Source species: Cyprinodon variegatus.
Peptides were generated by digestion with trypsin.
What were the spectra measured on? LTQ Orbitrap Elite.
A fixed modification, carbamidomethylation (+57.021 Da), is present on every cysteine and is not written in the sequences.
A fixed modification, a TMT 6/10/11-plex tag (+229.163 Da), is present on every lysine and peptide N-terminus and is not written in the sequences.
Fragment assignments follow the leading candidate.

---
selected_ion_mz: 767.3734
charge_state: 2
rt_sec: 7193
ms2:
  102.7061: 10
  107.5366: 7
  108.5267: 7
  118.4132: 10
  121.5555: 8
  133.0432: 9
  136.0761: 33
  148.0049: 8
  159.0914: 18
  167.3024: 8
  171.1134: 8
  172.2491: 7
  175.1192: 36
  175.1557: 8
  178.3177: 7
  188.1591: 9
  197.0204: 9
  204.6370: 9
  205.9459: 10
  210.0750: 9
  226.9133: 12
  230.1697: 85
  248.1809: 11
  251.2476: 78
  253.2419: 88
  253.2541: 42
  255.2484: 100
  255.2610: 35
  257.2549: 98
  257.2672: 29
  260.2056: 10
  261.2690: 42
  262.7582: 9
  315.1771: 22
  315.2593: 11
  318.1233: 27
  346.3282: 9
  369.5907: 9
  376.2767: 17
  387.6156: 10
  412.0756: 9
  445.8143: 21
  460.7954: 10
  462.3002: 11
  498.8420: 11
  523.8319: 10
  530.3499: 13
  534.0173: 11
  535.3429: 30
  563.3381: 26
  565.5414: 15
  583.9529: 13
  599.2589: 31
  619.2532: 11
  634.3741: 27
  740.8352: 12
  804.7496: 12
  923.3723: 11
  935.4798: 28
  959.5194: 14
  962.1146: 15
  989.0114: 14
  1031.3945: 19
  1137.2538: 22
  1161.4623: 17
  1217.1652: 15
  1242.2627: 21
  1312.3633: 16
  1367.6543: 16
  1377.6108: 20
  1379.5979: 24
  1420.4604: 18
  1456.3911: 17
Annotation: 175.12 is y1 +R, 599.26 is y4 +TYC, 563.34 is b3 +YGL, 634.37 is b4 +A, 935.48 is b6 +WD, 318.12 is y2-NH3, 535.34 is a3, 133.04 is imm C(cam), 136.08 is imm Y, 159.09 is imm W, 230.17 is whole tag
Candidate sequences: {"YGLAWDTYCR": "90%"}
Elemental formula: C67[13C]4H101N16[15N]O19S | Monoisotopic mass: 1532.7285 Da | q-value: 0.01